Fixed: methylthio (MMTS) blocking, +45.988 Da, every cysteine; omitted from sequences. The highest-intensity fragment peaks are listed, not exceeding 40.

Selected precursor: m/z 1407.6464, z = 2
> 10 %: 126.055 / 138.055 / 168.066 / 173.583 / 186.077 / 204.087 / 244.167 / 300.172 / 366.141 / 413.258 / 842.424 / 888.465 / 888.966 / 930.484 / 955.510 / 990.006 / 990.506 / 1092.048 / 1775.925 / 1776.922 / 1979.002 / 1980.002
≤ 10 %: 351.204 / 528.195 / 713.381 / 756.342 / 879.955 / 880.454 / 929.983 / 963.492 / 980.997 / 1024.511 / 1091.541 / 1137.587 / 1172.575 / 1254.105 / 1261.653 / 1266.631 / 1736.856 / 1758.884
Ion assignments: 204.087 ox HexNAc, 990.506 Y1^2 13C, 138.055 ox HexNAc fragment, 990.006 Y1^2, 168.066 ox HexNAc-2H2O, 1980.002 Y1 13C, 186.077 ox HexNAc-H2O, 1979.002 Y1, 888.966 Y0^2 13C, 842.424 b6, 1776.922 Y0 13C, 1092.048 Y2^2 13C, 300.172 b2, 888.465 Y0^2, 244.167 y2, 366.141 ox HexHexNAc, 1775.925 Y0, 955.510 b7, 413.258 b3, 528.195 ox Hex2HexNAc, 1091.541 Y2^2, 713.381 b5, 1172.575 Y3^2
Plausible peptides:
#1 LWLYHELSAFNGTPK with an N-glycan of about 1038 Da, composition not settled (90%)
Precursor neutral mass: 2813.278 Da

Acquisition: organism=Mus musculus. Conditions of this sample: material: lacrimal gland; strain: NOR/LtJ (NOD-derived); health: Sjögren's disease model (dry eye); time: 38 weeks of age; extract: urea lysate, S-Trap tryptic digest. Protein cleavage by trypsin. Note that the data were acquired on Orbitrap Fusion ETD with HCD fragmentation.